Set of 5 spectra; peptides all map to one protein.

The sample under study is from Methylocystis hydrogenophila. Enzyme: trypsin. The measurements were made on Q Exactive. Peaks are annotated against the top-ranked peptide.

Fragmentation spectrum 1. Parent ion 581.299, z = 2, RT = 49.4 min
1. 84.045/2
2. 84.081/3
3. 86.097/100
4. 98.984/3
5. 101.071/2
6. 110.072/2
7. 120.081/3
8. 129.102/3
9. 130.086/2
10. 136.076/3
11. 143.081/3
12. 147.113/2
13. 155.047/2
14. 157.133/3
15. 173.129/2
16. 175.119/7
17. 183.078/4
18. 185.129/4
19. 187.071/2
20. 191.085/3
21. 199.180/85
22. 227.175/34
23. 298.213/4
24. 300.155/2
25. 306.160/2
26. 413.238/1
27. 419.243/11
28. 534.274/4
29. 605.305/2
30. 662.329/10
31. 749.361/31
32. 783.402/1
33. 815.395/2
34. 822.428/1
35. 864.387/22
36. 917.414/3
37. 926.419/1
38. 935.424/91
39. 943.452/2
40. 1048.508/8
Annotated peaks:
- 175.119: y1 +R
- 306.160: y2 +M
- 419.243: y3 +I
- 534.274: y4 +D
- 605.305: y5 +A
- 662.329: y6 +G
- 749.361: y7 +S
- 864.387: y8 +D
- 935.424: y9 +A
- 1048.508: y10 +I
- 227.175: b2 +II
- 298.213: b3 +A
- 413.238: b4 +D
- 917.414: y9-H2O
- 199.180: a2
- 157.133: int. IA-CO
- 185.129: int. IA
- 187.071: int. AD
- 300.155: int. IAD
- 86.097: immonium L/I
Proposed sequence: IIADSGADIMR
Conf.: 0.99
Other contenders: none close

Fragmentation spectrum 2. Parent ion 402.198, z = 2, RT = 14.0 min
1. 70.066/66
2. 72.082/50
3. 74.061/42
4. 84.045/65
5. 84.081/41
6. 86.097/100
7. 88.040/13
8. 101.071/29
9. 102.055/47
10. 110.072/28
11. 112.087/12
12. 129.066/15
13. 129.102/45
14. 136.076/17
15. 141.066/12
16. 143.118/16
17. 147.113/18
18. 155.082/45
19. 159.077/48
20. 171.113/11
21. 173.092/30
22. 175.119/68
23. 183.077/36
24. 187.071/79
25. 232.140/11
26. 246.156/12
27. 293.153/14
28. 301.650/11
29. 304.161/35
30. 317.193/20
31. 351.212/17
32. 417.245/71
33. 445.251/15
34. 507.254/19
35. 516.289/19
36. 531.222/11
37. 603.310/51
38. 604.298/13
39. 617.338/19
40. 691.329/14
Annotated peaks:
- 175.119: y1 +R
- 304.161: y2 +E
- 417.245: y3 +L
- 603.310: y5 +GE
- 293.153: y5-H2O 2+
- 183.077: b2-H2O
- 102.055: a1
- 173.092: a2
- 84.045: immonium E-H2O
- 86.097: immonium L/I
- 112.087: immonium R-NH3
Proposed sequence: EAGELER
Conf.: 0.98
Other contenders: none close

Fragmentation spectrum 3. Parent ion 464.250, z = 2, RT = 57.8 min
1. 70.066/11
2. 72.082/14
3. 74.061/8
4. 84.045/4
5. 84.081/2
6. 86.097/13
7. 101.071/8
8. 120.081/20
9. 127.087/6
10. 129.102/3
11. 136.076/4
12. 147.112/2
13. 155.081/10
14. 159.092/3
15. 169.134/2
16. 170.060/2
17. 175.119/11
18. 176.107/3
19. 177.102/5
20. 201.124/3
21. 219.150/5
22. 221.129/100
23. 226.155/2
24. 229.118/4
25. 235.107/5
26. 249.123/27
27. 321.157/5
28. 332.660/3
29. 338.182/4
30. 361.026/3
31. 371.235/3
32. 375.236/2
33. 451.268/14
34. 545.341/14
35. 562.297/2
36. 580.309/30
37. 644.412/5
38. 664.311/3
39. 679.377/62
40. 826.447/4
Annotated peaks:
- 175.119: y1 +R
- 338.182: y2 +Y
- 451.268: y3 +L
- 580.309: y4 +E
- 679.377: y5 +V
- 826.447: y6 +F
- 249.123: b2 +TF
- 321.157: y2-NH3
- 562.297: y4-H2O
- 74.061: a1
- 221.129: a2
- 201.124: int. VE-CO
- 229.118: int. VE
- 72.082: immonium V
- 84.045: immonium E-H2O
- 86.097: immonium L/I
- 120.081: immonium F
- 136.076: immonium Y
Proposed sequence: TFVELYR
Conf.: 0.99
Other contenders: none close

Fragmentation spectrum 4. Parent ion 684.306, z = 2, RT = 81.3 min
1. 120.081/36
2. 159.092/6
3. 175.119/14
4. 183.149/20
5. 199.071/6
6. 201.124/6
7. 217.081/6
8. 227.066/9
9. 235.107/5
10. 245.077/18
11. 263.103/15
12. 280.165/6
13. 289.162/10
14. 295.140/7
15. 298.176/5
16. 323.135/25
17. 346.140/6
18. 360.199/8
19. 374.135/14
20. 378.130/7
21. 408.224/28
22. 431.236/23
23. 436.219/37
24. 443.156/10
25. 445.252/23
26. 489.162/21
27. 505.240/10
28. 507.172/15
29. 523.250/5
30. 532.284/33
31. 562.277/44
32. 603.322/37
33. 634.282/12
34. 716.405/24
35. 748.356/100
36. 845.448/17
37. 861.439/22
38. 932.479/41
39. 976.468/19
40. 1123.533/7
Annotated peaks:
- 175.119: y1 +R
- 360.199: y3 +NA
- 431.236: y4 +A
- 562.277: y5 +M
- 748.356: y6 +W
- 861.439: y7 +I
- 976.468: y8 +D
- 1123.533: y9 +F
- 245.077: b2 +ED
- 507.172: b4 +FD
- 227.066: b2-H2O
- 374.135: b3-H2O
- 489.162: b4-H2O
- 217.081: a2
- 235.107: int. DF-CO
- 263.103: int. DF
- 378.130: int. DFD
- 120.081: immonium F
- 159.092: immonium W
Proposed sequence: EDFDIWMANAR
Conf.: 0.99
Other contenders: none close

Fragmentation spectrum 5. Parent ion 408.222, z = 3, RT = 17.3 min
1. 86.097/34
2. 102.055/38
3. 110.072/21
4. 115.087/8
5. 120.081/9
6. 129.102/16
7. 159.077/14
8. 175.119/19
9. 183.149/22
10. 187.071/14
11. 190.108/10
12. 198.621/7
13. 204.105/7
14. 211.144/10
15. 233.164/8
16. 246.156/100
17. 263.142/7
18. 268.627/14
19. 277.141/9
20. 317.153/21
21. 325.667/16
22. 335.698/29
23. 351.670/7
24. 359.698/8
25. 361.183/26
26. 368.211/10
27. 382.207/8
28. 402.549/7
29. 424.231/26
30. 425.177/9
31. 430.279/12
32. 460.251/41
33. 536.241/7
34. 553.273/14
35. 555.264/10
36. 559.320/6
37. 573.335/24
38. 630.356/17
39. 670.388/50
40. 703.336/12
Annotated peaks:
- 175.119: y1 +R
- 246.156: y2 +A
- 361.183: y3 +D
- 460.251: y4 +V
- 573.335: y5 +L
- 670.388: y6 +P
- 335.698: y6 2+
- 424.231: b4
- 553.273: b5 +E
- 277.141: b5 2+
- 325.667: b6 2+ +P
- 382.207: b7 2+ +L
- 204.105: b4-NH3 2+
- 536.241: b5-NH3
- 268.627: b5-NH3 2+
- 317.153: b6-NH3 2+
- 402.549: p-NH3 3+
- 159.077: int. GT
- 183.149: int. PL-CO
- 187.071: int. DA
- 211.144: int. PL
- 425.177: int. GTHE
- 86.097: immonium L/I
- 102.055: immonium E
- 110.072: immonium H
Proposed sequence: KGTHEPLVDAR
Conf.: 0.99
Other contenders: none close

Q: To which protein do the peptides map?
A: Isoleucine--tRNA ligase (ileS, A0A3G8M7B3, Methylocystis rosea).

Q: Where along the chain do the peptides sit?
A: EDFDIWMANAR (362-372), KGTHEPLVDAR (581-591), IIADSGADIMR (730-740), TFVELYR (761-767), EAGELER (793-799).

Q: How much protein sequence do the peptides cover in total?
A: 4% (47 of 1050 residues).